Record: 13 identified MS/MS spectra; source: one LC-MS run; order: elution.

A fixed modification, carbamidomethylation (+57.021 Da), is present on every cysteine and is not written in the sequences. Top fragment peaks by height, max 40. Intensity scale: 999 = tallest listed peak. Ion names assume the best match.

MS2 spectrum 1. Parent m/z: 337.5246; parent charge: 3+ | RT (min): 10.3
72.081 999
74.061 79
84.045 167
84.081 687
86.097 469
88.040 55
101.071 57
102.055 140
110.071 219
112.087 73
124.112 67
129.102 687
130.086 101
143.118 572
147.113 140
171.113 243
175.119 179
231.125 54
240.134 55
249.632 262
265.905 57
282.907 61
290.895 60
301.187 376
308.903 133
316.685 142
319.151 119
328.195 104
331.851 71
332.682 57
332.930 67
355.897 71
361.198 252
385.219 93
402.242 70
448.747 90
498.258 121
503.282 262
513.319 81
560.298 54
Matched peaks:
immonium V	72.081
immonium E-H2O	84.045
immonium K-NH3	84.081
immonium E	102.055
immonium H	110.071
immonium R-NH3	112.087
y1	175.119
y3++	249.632
b5-H2O++	316.685
precursor-NH3+++	331.851
y2	361.198
b3	385.219
y3	498.258
b4	513.319
Possible sequences:
1. RVEKHWR [fairly confident, 90%]
Monoisotopic mass: 1009.5570 Da | Error: -4.9 ppm | Neutral mass: 1009.552 Da

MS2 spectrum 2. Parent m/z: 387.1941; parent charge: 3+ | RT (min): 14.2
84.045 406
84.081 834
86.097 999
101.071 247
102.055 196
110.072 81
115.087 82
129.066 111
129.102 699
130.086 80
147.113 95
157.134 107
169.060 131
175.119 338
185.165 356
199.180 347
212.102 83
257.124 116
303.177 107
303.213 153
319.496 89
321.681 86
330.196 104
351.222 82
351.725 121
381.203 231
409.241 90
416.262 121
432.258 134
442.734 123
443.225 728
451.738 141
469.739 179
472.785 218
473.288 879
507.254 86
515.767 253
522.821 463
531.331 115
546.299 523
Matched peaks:
immonium E-H2O	84.045
immonium K-NH3	84.081
immonium Q	101.071
a1	102.055
b2-H2O	169.060
y1	175.119
internal GAQ	257.124
y2	303.213
y5-H2O++	321.681
y3	432.258
y7-H2O++	442.734
y7-NH3++	443.225
y7++	451.738
y9-NH3++	507.254
y9++	515.767
Possible sequences:
1. EGAQNEVEKR [confident, 99%]
Monoisotopic mass: 1158.5629 Da | Error: -2.1 ppm | Protein match: ATPase family gene 2 protein homolog A (AFG2A, Q8NB90) | Position in protein: 463-472 | Taxon: Homo sapiens | Neutral mass: 1158.560 Da

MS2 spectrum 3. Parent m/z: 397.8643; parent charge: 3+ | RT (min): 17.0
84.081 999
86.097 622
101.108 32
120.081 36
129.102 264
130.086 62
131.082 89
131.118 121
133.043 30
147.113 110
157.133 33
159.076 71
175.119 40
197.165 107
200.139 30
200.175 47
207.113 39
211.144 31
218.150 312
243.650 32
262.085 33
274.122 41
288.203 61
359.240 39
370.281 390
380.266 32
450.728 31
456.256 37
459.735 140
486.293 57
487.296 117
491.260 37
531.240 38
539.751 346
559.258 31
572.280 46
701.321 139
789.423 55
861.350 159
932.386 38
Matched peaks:
immonium K-NH3	84.081
immonium L/I	86.097
immonium K	101.108
y1-H2O	129.102
y1-NH3	130.086
immonium C(cam)	133.043
y1	147.113
y2-H2O	200.139
y2	218.150
b2	274.122
y8-H2O++	450.728
y8++	459.735
y9-NH3++	531.240
y9++	539.751
y7	789.423
Possible sequences:
1. LCESNRVDAK [confident, 99%]
Monoisotopic mass: 1190.5714 Da | Error: -0.3 ppm | Protein match: Signal recognition particle subunit SRP68 (SRP68, Q9UHB9) | Position in protein: 172-181 | Taxon: Homo sapiens | Neutral mass: 1190.571 Da

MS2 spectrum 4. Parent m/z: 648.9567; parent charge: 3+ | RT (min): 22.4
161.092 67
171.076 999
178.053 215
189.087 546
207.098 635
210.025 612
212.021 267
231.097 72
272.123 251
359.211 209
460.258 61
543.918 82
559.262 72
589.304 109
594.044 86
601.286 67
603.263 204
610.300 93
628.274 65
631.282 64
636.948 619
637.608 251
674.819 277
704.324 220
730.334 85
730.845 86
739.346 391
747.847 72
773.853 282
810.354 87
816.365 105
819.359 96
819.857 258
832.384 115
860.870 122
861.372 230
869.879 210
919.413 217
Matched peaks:
y2-H2O	189.087
y2	207.098
internal TE	231.097
b3	359.211
b4	460.258
b5	589.304
b11-H2O++	601.286
b11++	610.300
b12++	674.819
b6	704.324
b13-H2O++	730.334
b13-NH3++	730.845
b13++	739.346
b14-H2O++	810.354
b14++	819.359
b7	832.384
b15-H2O++	860.870
b15-NH3++	861.372
b15++	869.879
b8	919.413
Possible sequences:
1. KMVTEDQSKATEECTST [confident, 99%]
Monoisotopic mass: 1943.8452 Da | Error: +1.6 ppm | Protein match: Large ribosomal subunit protein mL39 (MRPL39, Q9NYK5) | Position in protein: 322-338 | Taxon: Homo sapiens | Neutral mass: 1943.848 Da

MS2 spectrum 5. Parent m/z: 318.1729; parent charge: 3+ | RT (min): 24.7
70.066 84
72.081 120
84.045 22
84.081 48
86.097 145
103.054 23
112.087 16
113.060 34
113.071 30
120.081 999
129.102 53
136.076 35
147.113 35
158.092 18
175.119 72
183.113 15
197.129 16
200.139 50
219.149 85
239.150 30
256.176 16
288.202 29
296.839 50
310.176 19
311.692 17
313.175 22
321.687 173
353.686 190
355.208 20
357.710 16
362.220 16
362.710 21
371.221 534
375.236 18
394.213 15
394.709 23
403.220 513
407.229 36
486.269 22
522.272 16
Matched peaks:
immonium V	72.081
immonium L/I	86.097
immonium R-NH3	112.087
immonium F	120.081
y1-NH3	158.092
y1	175.119
a2	219.149
internal VR	256.176
y2	288.202
precursor-CH4SO+++	296.839
y5-CH4SO++	321.687
y5++	353.686
y6-CH4SO++	371.221
y6-H2O++	394.213
y6-NH3++	394.709
y6++	403.220
y4-CH4SO	486.269
Possible sequences:
1. FVRDM(ox)IR [fairly confident, 95%]
Monoisotopic mass: 951.4960 Da | Error: +0.9 ppm | Protein match: Large ribosomal subunit protein eL36 (RPL36, Q9Y3U8) | Position in protein: 39-45 | Taxon: Homo sapiens | Neutral mass: 951.497 Da

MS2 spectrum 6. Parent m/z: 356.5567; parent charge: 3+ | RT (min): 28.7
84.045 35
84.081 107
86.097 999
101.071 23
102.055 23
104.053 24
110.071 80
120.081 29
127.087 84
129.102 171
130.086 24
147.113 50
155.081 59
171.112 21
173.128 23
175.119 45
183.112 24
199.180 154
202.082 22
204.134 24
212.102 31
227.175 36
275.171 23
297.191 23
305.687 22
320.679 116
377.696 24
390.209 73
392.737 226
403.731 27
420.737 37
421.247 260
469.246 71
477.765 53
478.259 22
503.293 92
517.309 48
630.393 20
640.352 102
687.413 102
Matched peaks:
immonium K-NH3	84.081
immonium L/I	86.097
internal GP-CO	127.087
y1-H2O	129.102
y1-NH3	130.086
y1	147.113
internal GP	155.081
internal LG	171.112
a2	199.180
y2	204.134
internal GPG	212.102
b2	227.175
y3	275.171
y8++	392.737
y9++	421.247
y5	517.309
y6	630.393
y7	687.413
Possible sequences:
1. ILGPGLNKAGK [confident, 99%]
Monoisotopic mass: 1066.6499 Da | Error: -1.5 ppm | Protein match: Large ribosomal subunit protein uL1 (RPL10A, P62906) | Position in protein: 123-133 | Taxon: Homo sapiens | Neutral mass: 1066.648 Da

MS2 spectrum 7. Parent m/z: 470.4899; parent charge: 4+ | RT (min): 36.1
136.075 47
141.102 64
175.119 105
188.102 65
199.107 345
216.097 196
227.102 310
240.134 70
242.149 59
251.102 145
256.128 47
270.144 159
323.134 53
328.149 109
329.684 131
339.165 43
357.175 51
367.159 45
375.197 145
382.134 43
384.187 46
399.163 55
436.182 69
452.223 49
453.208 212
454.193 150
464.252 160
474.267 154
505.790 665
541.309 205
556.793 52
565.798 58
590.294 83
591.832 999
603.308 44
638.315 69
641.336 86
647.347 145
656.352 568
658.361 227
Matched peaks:
y1	175.119
y3++	188.102
b2-NH3	199.107
b3-NH3	256.128
y3	375.197
y4	474.267
b11++	590.294
y5	603.308
Possible sequences:
1. SKGCGVVKFESPEVAER [fairly confident, 90%]
Monoisotopic mass: 1877.9305 Da | Error: -0.0 ppm | Protein match: Heterogeneous nuclear ribonucleoprotein M (HNRNPM, P52272) | Position in protein: 691-707 | Taxon: Homo sapiens | Neutral mass: 1877.930 Da

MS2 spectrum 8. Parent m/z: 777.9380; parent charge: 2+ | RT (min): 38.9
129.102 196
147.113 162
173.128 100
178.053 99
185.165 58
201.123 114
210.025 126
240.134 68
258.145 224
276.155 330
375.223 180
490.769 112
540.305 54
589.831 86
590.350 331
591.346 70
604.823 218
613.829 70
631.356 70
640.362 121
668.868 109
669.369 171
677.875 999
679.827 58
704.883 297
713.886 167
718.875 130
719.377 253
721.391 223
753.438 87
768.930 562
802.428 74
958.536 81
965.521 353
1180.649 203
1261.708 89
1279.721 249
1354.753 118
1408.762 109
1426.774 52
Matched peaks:
y1-H2O	129.102
y1	147.113
a2	173.128
b2	201.123
y2-H2O	258.145
y2	276.155
y3	375.223
y5	590.350
b11-H2O++	631.356
b11++	640.362
y11-H2O++	668.868
y11-NH3++	669.369
y11++	677.875
b12++	704.883
y12++	721.391
b6	753.438
precursor-H2O++	768.930
y7	802.428
y8	958.536
b8	965.521
b10	1180.649
b11-H2O	1261.708
b11	1279.721
y11	1354.753
b12	1408.762
Possible sequences:
1. LSPWIRPDSKVEK [confident, 99%]
Monoisotopic mass: 1553.8566 Da | Error: +3.1 ppm | Protein match: Protein arginine N-methyltransferase 5 (PRMT5, O14744) | Position in protein: 86-98 | Taxon: Homo sapiens | Neutral mass: 1553.861 Da

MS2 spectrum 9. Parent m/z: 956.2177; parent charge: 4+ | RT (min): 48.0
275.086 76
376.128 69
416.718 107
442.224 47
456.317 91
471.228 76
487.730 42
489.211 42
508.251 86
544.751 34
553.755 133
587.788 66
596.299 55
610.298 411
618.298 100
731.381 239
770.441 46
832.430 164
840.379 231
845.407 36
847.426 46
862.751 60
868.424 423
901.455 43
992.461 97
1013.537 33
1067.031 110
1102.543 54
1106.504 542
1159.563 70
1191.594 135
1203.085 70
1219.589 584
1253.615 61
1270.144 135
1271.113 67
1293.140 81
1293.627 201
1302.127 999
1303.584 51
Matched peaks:
internal TCN	376.128
b7++	416.718
y4	456.317
b4	471.228
b8-H2O++	487.730
internal LTCN	489.211
b9-H2O++	544.751
b9++	553.755
b10++	610.298
b5	618.298
b6	731.381
y7	770.441
b7	832.430
b15++	845.407
y24+++	868.424
b8	992.461
y19++	1067.031
y20++	1102.543
b9	1106.504
y21++	1159.563
a10	1191.594
y22++	1203.085
b10	1219.589
y23++	1253.615
y24-H2O++	1293.140
y24-NH3++	1293.627
y24++	1302.127
Possible sequences:
1. RNAEFLTCNIPTSNASNNM(ox)VTTEKVENGQEPVIK [fairly confident, 90%]
Monoisotopic mass: 3820.8360 Da | Error: +1.5 ppm | Protein match: Double-stranded RNA-specific adenosine deaminase (ADAR, P55265) | Position in protein: 385-418 | Taxon: Homo sapiens | Neutral mass: 3820.842 Da

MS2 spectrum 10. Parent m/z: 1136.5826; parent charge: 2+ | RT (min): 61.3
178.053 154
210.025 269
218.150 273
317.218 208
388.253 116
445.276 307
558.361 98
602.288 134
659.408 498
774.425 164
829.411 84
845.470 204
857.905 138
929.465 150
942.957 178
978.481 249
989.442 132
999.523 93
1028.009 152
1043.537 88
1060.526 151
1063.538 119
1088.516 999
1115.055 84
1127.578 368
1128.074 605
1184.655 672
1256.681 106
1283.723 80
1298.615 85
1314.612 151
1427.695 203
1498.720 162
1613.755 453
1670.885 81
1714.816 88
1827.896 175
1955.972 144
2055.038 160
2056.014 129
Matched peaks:
y2	218.150
y3	317.218
y4	388.253
y5	445.276
y6	558.361
b6	602.288
y7	659.408
y8	774.425
b8	829.411
y9	845.470
b16++	857.905
b18++	942.957
b19++	978.481
b9	989.442
b20++	1028.009
y20++	1043.537
a10	1060.526
b21++	1063.538
b10	1088.516
precursor-H2O++	1127.578
precursor-NH3++	1128.074
y12	1184.655
y13	1283.723
b12	1314.612
b13	1427.695
b14	1498.720
b15	1613.755
y16	1670.885
b16	1714.816
b17	1827.896
b19	1955.972
b20	2055.038
Possible sequences:
1. VSSGRDLNCVPEIADTLGAVAK [confident, 99%]
Monoisotopic mass: 2271.1529 Da | Error: -1.0 ppm | Protein match: Protein arginine N-methyltransferase 5 (PRMT5, O14744) | Position in protein: 14-35 | Taxon: Homo sapiens | Neutral mass: 2271.151 Da

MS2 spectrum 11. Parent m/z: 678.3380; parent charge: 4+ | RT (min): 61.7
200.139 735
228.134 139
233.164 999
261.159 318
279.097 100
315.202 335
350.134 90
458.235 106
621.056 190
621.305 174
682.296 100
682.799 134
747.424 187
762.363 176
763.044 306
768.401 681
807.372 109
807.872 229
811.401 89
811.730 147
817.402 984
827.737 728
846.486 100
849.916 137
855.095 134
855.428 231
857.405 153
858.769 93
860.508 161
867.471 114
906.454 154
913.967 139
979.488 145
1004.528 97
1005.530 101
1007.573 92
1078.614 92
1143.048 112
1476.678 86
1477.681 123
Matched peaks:
y2-H2O	200.139
a2	233.164
b2	261.159
y3	315.202
y20+++	763.044
y21+++	817.402
y15++	849.916
y22+++	855.095
y22+++ isotope	855.428
y8	906.454
y16++	913.967
y17++	979.488
Possible sequences:
1. FLYSELMKYNSQTAKDSIFEPAK [fairly confident, 90%]
Monoisotopic mass: 2709.3360 Da | Error: -4.8 ppm | Protein match: Double-stranded RNA-specific adenosine deaminase (ADAR, P55265) | Position in protein: 922-944 | Taxon: Homo sapiens | Neutral mass: 2709.323 Da

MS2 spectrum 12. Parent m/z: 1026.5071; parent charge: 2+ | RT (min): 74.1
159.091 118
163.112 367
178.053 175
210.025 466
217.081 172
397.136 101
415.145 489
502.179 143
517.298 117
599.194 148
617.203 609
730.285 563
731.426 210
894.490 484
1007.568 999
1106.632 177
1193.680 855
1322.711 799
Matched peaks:
internal SE	217.081
b4-H2O	397.136
b4	415.145
b5	502.179
y5	517.298
b6-H2O	599.194
b6	617.203
b7	730.285
y7	731.426
y8	894.490
y9	1007.568
y10	1106.632
y11	1193.680
y12	1322.711
Possible sequences:
1. (pyro)-QSSESDIESVIYTIEAVAK [confident, 99%]
Monoisotopic mass: 2050.9946 Da | Error: +2.4 ppm | Protein match: HMG box transcription factor BBX (BBX, Q8WY36) | Position in protein: 477-495 | Taxon: Homo sapiens | Neutral mass: 2051.000 Da

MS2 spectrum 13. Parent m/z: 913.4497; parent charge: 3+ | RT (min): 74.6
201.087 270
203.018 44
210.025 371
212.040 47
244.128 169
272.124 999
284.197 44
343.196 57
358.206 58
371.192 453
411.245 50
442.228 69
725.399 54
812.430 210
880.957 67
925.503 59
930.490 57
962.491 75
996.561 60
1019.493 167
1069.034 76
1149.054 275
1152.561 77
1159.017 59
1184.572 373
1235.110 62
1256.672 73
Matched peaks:
b2	201.087
a3	244.128
b3	272.124
a4	343.196
b4	371.192
y3	411.245
b5	442.228
y7	725.399
y8	812.430
y10	996.561
y19++	1019.493
y20++	1069.034
y21++	1149.054
y22++	1184.572
y12	1256.672
Possible sequences:
1. (ac)-SAAVACVDYFAADVLM(ox)AISSGAVVHR [fairly confident, 90%]
Monoisotopic mass: 2737.3204 Da | Error: +2.5 ppm | Protein match: Krueppel-like factor 16 (KLF16, Q9BXK1) | Position in protein: 2-27 | Taxon: Homo sapiens | Neutral mass: 2737.327 Da

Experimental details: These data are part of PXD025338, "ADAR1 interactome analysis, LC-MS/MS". The sample under study is from Homo sapiens. Sample conditions: strain: HEK-293T; material: cells. The sample was digested using trypsin. The instrument was Q Exactive, and the fragmentation method was HCD.